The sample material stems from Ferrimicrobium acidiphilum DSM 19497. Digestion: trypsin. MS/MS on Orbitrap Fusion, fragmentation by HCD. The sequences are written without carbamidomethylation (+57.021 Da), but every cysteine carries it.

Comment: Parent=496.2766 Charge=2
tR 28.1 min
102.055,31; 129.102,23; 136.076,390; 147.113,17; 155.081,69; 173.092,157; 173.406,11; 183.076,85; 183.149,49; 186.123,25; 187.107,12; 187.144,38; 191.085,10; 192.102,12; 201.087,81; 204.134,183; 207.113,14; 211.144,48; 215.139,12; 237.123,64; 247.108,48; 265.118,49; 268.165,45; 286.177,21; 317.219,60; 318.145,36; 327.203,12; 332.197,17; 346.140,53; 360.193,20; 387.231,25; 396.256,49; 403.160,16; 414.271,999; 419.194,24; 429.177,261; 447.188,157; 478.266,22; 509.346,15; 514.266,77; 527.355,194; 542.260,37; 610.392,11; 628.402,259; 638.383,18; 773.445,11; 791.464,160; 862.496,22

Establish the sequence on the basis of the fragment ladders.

The uncharged mass of the precursor at m/z 496.2766 (2+) is 990.539 Da.

Stepping through the y ions from the C-terminus, beginning from water plus a proton (19.018):
y1 147.113: +128.095 = K
y2 204.134: +57.021 = G
y3 317.219: +113.085 = L/I
y4 414.271: +97.052 = P
y5 527.355: +113.084 = L/I
y6 628.402: +101.047 = T
y7 791.464: +163.062 = Y
y8 862.496: +71.032 = A
From the last y ion to the whole peptide (MH+): 129.05 = E

Matched to EAYTIPLGK, 990.539 Da calc. The ladders do not distinguish L from I.

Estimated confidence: firm, 99%
Peak labels: a1 102.055 | y1-H2O 129.102 | immonium Y 136.076 | y1 147.113 | a2 173.092 | b2-H2O 183.076 | internal IP-CO 183.149 | y2-H2O 186.123 | y2-NH3 187.107 | internal TI-CO 187.144 | b2 201.087 | y2 204.134 | internal IP 211.144 | internal TI 215.139 | internal YT-CO 237.123 | internal YT-H2O 247.108 | internal YT 265.118 | internal PLG 268.165 | y3 317.219 | b3-H2O 346.140 | y7-H2O²⁺ 387.231 | y4 414.271 | b4-H2O 447.188 | y5 527.355 | y6-H2O 610.392 | y6 628.402 | y7 791.464 | y8 862.496